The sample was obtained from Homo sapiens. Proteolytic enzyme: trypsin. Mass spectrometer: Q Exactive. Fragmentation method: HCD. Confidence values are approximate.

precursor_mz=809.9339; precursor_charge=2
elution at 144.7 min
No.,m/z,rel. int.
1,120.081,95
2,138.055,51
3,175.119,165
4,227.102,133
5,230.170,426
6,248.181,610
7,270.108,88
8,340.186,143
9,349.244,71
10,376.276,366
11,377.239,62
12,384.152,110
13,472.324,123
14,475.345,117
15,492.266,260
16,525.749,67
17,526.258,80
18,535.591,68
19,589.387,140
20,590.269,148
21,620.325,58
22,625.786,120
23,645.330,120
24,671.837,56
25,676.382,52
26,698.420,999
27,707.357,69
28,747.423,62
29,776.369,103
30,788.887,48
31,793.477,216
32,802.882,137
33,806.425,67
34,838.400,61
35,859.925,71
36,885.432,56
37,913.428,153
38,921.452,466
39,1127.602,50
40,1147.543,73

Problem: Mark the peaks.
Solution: 175.12 -> y1; 472.32 -> y4; 698.42 -> y6; 1127.60 -> y10; 377.24 -> b1; 492.27 -> b2; 620.33 -> b3; 707.36 -> b4; 806.43 -> b5; 921.45 -> b6; 1147.54 -> b8; 349.24 -> a1; 227.10 -> int. PE; 340.19 -> int. PEI; 120.08 -> immonium F; 230.17 -> intact tag

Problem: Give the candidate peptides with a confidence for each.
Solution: (+229.16)-FDQSVDPEIIAR 99%

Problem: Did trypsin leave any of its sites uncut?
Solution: It has none.

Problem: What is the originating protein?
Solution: ATP-dependent zinc metalloprotease YME1L1 (YME1L1, Q96TA2), residues 525 to 536.